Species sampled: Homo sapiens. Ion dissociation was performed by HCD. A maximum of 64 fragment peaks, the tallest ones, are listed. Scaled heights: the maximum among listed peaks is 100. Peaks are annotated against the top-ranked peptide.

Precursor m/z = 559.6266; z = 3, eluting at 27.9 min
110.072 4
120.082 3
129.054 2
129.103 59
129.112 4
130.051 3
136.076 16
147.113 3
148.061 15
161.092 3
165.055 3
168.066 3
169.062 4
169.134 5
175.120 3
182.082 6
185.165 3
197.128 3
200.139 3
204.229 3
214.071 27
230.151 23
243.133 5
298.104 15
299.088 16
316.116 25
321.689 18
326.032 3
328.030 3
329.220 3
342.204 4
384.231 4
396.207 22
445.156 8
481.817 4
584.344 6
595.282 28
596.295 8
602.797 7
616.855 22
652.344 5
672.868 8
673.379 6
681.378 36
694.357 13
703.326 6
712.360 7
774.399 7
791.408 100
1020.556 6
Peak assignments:
129.103 y1-H2O+
130.051 b1+
136.076 immonium Y
147.113 y1+
169.062 b2-H2O+
169.134 internal-PV-CO
197.128 internal-PV
230.151 internal-TK
243.133 internal-EL
298.104 b3-H2O+
316.116 b3+
329.220 internal-VTK
342.204 internal-ELV
396.207 y8++
445.156 b4+
595.282 y6+
616.855 y12++
672.868 y13-NH3++
681.378 y13++
694.357 y7+
774.399 y15++
791.408 y8+
1020.556 y10+
Top hit: (ac)-SGEELVTKPVGGNYGK - 90%
PTMs: acetylation on the N-terminus; Monoisotopic mass: 1675.8417 Da; Precursor error: +9.7 ppm; Matched intensity: 71%; Bonds covered: 8 of 15; Stretches of unproven order: G2-E3, L5-V6, T7-K8, G11-G15